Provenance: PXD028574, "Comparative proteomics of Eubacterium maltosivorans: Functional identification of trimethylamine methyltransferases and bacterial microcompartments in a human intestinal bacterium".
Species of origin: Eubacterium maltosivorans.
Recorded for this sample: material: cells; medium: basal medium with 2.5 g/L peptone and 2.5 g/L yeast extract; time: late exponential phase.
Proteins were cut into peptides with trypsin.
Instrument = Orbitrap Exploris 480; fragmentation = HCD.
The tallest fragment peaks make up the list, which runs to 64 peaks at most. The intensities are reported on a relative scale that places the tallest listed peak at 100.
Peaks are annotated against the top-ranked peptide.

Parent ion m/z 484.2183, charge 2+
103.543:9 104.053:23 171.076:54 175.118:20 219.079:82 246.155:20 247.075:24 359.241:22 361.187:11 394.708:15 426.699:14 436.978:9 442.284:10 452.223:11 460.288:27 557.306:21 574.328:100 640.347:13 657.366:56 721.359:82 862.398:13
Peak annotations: 175.12 = y1, 246.16 = y2, 359.24 = y3, 460.29 = y4, 574.33 = y5, 721.36 = y6, 361.19 = y6²⁺, 426.70 = y7²⁺, 247.08 = b2, 442.28 = y4-H2O, 557.31 = y5-NH3, 657.37 = y6-CH4SO, 394.71 = y7-CH4SO²⁺, 219.08 = a2, 452.22 = prec-CH4SO²⁺, 104.05 = imm. M
Suggested sequence: DMM[Oxidation]NTLAR
Match confidence: 99%
Modifications: oxidation on M3
Calculated monoisotopic mass: 966.4263 Da
Intensity explained: 84%
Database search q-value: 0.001
Protein: Citrate synthase (CPZ25_003670, A0A4P9C778)
Residues: 143-150
Taxon: Eubacterium maltosivorans
Measured neutral mass: 966.422 Da